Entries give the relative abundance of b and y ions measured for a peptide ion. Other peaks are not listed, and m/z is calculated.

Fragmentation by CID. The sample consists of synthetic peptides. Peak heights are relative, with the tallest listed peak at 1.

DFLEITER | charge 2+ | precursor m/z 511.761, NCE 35
760.420|1.00 [y6] 647.336|0.95 [y5] 263.103|0.57 [b2] 518.293|0.53 [y4] 405.209|0.50 [y3] 376.187|0.45 [b3]
618.313|0.30 [b5] 380.714|0.17 [y6++] 304.162|0.14 [y2] 505.229|0.14 [b4] 719.361|0.10 [b6] 175.119|0.07 [y1]
454.248|0.03 [y7++] 848.404|0.02 [b7]

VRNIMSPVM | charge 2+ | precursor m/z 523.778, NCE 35
449.252|1.00 [b8++] 701.376|0.99 [b6] 614.344|0.85 [b5] 433.212|0.75 [y4] 346.180|0.70 [y3] 897.497|0.68 [b8]
399.718|0.37 [b7++] 483.304|0.13 [b4] 564.252|0.08 [y5] 150.058|0.06 [y1] 249.127|0.06 [y2] 256.177|0.03 [b2]
474.244|0.03 [y8++] 791.379|0.03 [y7] 798.429|0.02 [b7] 351.192|0.01 [b6++] 370.220|0.01 [b3]

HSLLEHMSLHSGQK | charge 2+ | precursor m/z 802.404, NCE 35
1024.499|1.00 [y9] 729.351|0.92 [b13++] 733.875|0.75 [y13++] 756.400|0.61 [y7] 1153.542|0.57 [y10] 580.309|0.52 [b5]
887.440|0.52 [y8] 1185.583|0.52 [b10] 556.284|0.42 [y5] 1048.524|0.40 [b9] 1266.626|0.40 [y11] 848.408|0.39 [b7]
1379.710|0.35 [y12] 419.225|0.32 [y4] 717.368|0.31 [b6] 690.359|0.29 [y12++] 669.368|0.23 [y6] 451.266|0.16 [b4]
935.440|0.16 [b8] 338.182|0.14 [b3] 1272.615|0.14 [b11] 332.193|0.10 [y3] 636.811|0.09 [b11++] 665.322|0.09 [b12++]
1466.742|0.09 [y13] 524.766|0.08 [b9++] 1329.637|0.06 [b12] 512.753|0.05 [y9++] 593.295|0.05 [b10++] 633.817|0.04 [y11++]
444.224|0.03 [y8++] 577.275|0.03 [y10++] 225.098|0.01 [b2]

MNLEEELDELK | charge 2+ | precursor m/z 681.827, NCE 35
875.436|1.00 [y7] 1004.478|0.93 [y8] 1117.562|0.93 [y9] 746.303|0.57 [b6] 617.260|0.47 [b5] 504.266|0.46 [y4]
246.091|0.39 [b2] 359.175|0.30 [b3] 488.217|0.23 [b4] 1231.605|0.18 [y10] 559.285|0.17 [y9++] 616.306|0.14 [y10++]
859.387|0.13 [b7] 974.414|0.13 [b8] 1216.540|0.13 [b10] 1103.456|0.11 [b9] 260.197|0.10 [y2] 389.239|0.10 [y3]
438.221|0.01 [y7++]

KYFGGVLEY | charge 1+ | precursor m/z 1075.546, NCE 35
894.472|1.00 [b8] 765.429|0.50 [b7] 652.345|0.45 [b6] 496.255|0.09 [b4] 784.388|0.09 [y7] 947.451|0.08 [y8]
637.319|0.07 [y6] 553.277|0.05 [b5] 439.234|0.04 [b3] 424.208|0.02 [y3]

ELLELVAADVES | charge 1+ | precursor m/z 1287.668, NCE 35
1053.583|1.00 [b10] 954.514|0.68 [b9] 1182.625|0.68 [b11] 839.487|0.31 [b8] 768.450|0.17 [b7] 697.413|0.16 [b6]
598.345|0.03 [b5] 690.330|0.02 [y7] 803.415|0.02 [y8] 591.262|0.01 [y6]

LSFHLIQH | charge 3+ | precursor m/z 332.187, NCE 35
441.235|1.00 [y7++] 397.719|0.35 [y6++] 201.123|0.07 [b2] 324.185|0.05 [y5++] 156.077|0.03 [y1] 255.655|0.02 [y4++]
485.251|0.02 [b4] 510.303|0.02 [y4] 243.129|0.01 [b4++]

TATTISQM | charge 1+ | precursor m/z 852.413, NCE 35
703.362|1.00 [b7] 488.271|0.81 [b5] 680.328|0.61 [y6] 575.304|0.32 [b6] 579.281|0.28 [y5] 478.233|0.20 [y4]
365.149|0.16 [y3] 751.365|0.12 [y7] 278.117|0.06 [y2] 375.187|0.06 [b4]

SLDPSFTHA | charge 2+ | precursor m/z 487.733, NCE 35
659.315|1.00 [y6] 774.342|1.00 [y7] 316.150|0.62 [b3] 387.674|0.42 [y7++] 201.123|0.38 [b2] 330.161|0.09 [y6++]
443.209|0.04 [b8++] 562.262|0.04 [y5] 444.217|0.03 [y8++] 328.162|0.02 [y3] 475.230|0.02 [y4] 647.304|0.02 [b6]
413.203|0.01 [b4]

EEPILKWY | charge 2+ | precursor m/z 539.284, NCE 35
410.242|1.00 [y6++] 496.255|0.84 [y3] 819.476|0.40 [y6] 609.340|0.30 [y4] 448.747|0.25 [b7++] 368.160|0.19 [y2]
182.081|0.14 [y1] 259.092|0.13 [b2] 896.488|0.12 [b7] 710.408|0.06 [b6] 582.313|0.04 [b5] 722.424|0.03 [y5]
469.229|0.02 [b4] 474.763|0.01 [y7++]

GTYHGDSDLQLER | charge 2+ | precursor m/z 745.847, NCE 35
585.281|1.00 [y10++] 1032.496|0.96 [y9] 658.388|0.35 [y5] 860.447|0.25 [y7] 975.474|0.20 [y8] 666.813|0.19 [y11++]
833.306|0.19 [b8] 459.199|0.13 [b4] 631.247|0.13 [b6] 1169.555|0.12 [y10] 718.279|0.11 [b7] 717.336|0.10 [y12++]
1316.575|0.10 [b12] 430.727|0.08 [y7++] 545.304|0.07 [y4] 773.415|0.07 [y6] 417.246|0.06 [y3] 946.390|0.06 [b9]
1074.449|0.06 [b10] 516.220|0.05 [b5] 304.162|0.03 [y2] 488.241|0.03 [y8++] 1187.533|0.03 [b11] 537.728|0.02 [b10++]
359.643|0.01 [b7++] 594.270|0.01 [b11++]

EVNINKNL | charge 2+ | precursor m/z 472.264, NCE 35
488.283|1.00 [y4] 715.410|0.56 [y6] 406.717|0.52 [b7++] 407.743|0.39 [y7++] 812.426|0.30 [b7] 456.245|0.27 [b4]
358.208|0.25 [y6++] 698.383|0.25 [b6] 229.118|0.23 [b2] 601.367|0.22 [y5] 374.240|0.20 [y3] 246.145|0.17 [y2]
814.478|0.16 [y7] 343.161|0.12 [b3] 349.695|0.08 [b6++] 570.288|0.08 [b5] 244.645|0.02 [y4++]

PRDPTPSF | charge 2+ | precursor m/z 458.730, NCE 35
567.289|1.00 [b5] 350.171|0.76 [y3] 376.190|0.45 [b7++] 751.373|0.15 [b7] 166.086|0.09 [y1] 369.188|0.07 [b3]
253.118|0.04 [y2] 254.161|0.04 [b2] 548.271|0.04 [y5] 663.298|0.02 [y6] 451.219|0.01 [y4] 664.341|0.01 [b6]

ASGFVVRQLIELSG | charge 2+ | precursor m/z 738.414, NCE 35
700.898|1.00 [b13++] 600.840|0.85 [b11++] 657.382|0.45 [b12++] 1071.631|0.20 [b10] 1200.674|0.12 [b11] 958.547|0.10 [b9]
536.319|0.07 [b10++] 405.198|0.05 [y4] 518.282|0.04 [y5] 276.155|0.02 [y3] 479.777|0.02 [b9++] 631.366|0.02 [y6]
702.896|0.02 [y13++] 717.404|0.02 [b7] 845.463|0.02 [b8] 915.526|0.02 [y8] 557.335|0.01 [y10++] 561.303|0.01 [b6]
1014.594|0.01 [y9]